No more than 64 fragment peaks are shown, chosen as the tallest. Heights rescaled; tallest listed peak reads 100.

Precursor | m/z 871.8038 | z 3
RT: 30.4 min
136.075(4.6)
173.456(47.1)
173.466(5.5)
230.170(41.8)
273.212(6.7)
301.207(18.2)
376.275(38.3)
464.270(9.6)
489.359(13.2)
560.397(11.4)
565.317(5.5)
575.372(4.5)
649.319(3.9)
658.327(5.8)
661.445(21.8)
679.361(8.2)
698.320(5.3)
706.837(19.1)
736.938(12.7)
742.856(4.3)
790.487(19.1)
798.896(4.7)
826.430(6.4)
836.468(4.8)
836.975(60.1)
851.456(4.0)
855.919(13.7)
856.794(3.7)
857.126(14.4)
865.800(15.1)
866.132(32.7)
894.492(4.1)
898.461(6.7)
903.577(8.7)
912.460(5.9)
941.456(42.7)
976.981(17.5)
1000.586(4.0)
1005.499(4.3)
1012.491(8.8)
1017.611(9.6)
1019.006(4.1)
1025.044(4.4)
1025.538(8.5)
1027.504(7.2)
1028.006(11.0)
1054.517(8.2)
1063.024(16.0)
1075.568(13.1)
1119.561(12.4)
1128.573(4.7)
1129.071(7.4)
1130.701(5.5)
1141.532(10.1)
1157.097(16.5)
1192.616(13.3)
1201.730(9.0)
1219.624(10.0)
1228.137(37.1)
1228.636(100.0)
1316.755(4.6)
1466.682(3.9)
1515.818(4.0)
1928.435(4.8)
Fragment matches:
- 136.075: imm Y
- 230.170: whole tag
- 273.212: a1
- 301.207: b1
- 376.275: y1
- 464.270: b2
- 489.359: y2
- 560.397: y3
- 565.317: b3
- 649.319: b9++
- 661.445: y4
- 679.361: b4
- 698.320: b10-NH3++
- 706.837: b10++
- 736.938: y11++
- 790.487: y5
- 798.896: b12++
- 826.430: b5
- 836.975: y13++
- 855.919: b13++
- 865.800: p-H2O+++
- 866.132: p-NH3+++
- 894.492: y14++
- 903.577: y6
- 912.460: b14++
- 941.456: b6
- 976.981: b15++
- 1000.586: y7-NH3
- 1012.491: b7
- 1017.611: y7
- 1025.044: y16++
- 1025.538: y16++ M+1
- 1027.504: b16++
- 1028.006: b16++ M+1
- 1054.517: b17-NH3++
- 1063.024: b17++
- 1075.568: y17++
- 1119.561: b18++
- 1130.701: y8
- 1141.532: b8
- 1157.097: y18++
- 1201.730: y9
- 1316.755: y10
- 1466.682: b11-NH3
Possible sequences:
* (tmt)-AYTNFDAERDALNIETAIK(tmt) - near certain
PTMs: a TMT 6/10/11-plex tag on the N-terminus and a TMT 6/10/11-plex tag on K19
Molecular formula: C110[13C]8H187N27[15N]2O37
Theoretical neutral mass: 2612.3852 Da
Precursor mass error: +1.7 ppm
Explained intensity: 68%
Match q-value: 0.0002
Neutral mass: 2612.390 Da
Order not fixed by the main ion series: none

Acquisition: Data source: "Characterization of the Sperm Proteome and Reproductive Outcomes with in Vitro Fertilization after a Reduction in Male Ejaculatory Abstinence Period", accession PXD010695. Taxonomy: Homo sapiens. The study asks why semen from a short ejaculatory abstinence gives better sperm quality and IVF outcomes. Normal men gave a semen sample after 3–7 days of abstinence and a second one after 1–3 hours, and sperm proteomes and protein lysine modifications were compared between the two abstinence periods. Protein digestion was performed with trypsin. Setup: Orbitrap Fusion, HCD.